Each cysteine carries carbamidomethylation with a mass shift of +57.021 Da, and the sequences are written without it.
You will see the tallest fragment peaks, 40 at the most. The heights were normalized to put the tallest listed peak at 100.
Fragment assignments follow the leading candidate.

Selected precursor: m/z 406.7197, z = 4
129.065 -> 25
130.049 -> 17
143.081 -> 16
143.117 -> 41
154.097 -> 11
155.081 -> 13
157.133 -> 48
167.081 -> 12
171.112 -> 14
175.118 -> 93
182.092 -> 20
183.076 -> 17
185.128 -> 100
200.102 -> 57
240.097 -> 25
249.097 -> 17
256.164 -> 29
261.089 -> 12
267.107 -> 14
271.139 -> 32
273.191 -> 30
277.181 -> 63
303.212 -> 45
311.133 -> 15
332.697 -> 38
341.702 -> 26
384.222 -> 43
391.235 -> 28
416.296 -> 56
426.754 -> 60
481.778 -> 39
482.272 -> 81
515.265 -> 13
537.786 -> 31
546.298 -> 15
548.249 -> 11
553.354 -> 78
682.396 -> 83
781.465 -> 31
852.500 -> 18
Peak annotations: 175.12 -> y1 | 303.21 -> y2 | 416.30 -> y3 | 553.35 -> y4 | 277.18 -> y4(2+) | 682.40 -> y5 | 341.70 -> y5(2+) | 781.47 -> y6 | 391.24 -> y6(2+) | 852.50 -> y7 | 426.75 -> y7(2+) | 185.13 -> b2 | 256.16 -> b3 | 384.22 -> b4 | 515.27 -> b5 | 332.70 -> y5-H2O(2+) | 481.78 -> y8-H2O(2+) | 482.27 -> y8-NH3(2+) | 546.30 -> y9-H2O(2+) | 157.13 -> a2 | 143.08 -> int. AA | 143.12 -> int. AV-CO | 171.11 -> int. AV | 200.10 -> int. AQ | 249.10 -> int. EH-H2O | 261.09 -> int. ME | 267.11 -> int. EH | 271.14 -> int. AAQ
Likeliest peptide: LAAQMEQAVEHLKR
Confidence: 0.99
Close rivals: -
Molecular formula: C69H118N22O21S
Precursor error: -4.0 ppm
Bond coverage: 11 of 13
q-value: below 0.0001
Organism: Nitrospira moscoviensis
Stretches of unproven order: L1-A2, E6-Q7

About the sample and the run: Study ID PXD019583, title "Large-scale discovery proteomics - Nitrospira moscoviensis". The sample analysed here came from Nitrospira moscoviensis. The sample: run type: fraction series; strain: M-1; genome: NZ_CP011801.1; material: cells; medium: NOB mineral salts medium with nitrite; setting: membrane bioreactor, steady state; extract: soluble protein fraction, high pH reversed-phase fractionated; fraction: high pH fraction 6. The protease here was trypsin. Spectra were acquired on Q Exactive.